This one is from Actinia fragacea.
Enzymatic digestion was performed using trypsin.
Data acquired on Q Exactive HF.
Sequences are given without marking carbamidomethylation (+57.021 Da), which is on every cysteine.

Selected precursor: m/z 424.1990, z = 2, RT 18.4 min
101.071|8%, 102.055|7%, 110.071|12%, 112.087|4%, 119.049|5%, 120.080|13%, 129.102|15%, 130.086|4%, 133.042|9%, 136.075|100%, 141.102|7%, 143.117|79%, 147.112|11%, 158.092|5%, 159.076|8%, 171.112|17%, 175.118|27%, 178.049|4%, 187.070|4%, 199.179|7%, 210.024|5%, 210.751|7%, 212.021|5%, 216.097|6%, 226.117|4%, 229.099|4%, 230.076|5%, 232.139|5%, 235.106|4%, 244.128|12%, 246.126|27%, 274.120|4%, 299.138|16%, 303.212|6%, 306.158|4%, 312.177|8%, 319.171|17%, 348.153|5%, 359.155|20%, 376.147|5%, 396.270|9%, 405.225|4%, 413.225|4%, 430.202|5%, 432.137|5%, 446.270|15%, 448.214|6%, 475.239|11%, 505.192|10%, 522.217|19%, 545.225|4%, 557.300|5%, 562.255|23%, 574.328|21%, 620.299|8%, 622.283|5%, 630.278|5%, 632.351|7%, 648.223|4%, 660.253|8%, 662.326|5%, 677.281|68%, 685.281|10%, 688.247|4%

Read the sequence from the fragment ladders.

Given a precursor m/z of 424.1990 and a charge of 2+, the neutral mass equals 846.383 Da.

y series read C-terminus first; origin at water plus a proton (19.018):
y1 175.118: +156.100 = R
y2 232.139: +57.021 = G
y3 319.171: +87.032 = S
y4 448.214: +129.043 = E
y5 562.255: +114.041 = N
y6 677.281: +115.026 = D
Remaining mass between the last y ion and MH+: 170.11 = a gap that could be A + V, or G + L/I

Sequence with mass gaps: [gap 170.11]DNESGR.

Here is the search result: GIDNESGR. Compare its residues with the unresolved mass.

170.11 = GI (calculated 170.106)
Its calculated mass is 846.383 Da, and the precursor gives 846.383.

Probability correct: 99%
Interpreted peaks: {"Imm-E": 102.055, "Imm-R-NH3": 112.087, "a(2)": 143.117, "y(1)-NH3": 158.092, "b(2)": 171.112, "y(1)": 175.118, "y(4)-NH3++": 216.097, "y(2)": 232.139, "y(3)": 319.171, "y(4)-H2O": 430.202, "y(4)": 448.214, "y(5)-NH3": 545.225, "y(5)": 562.255, "y(6)-NH3": 660.253, "y(6)": 677.281}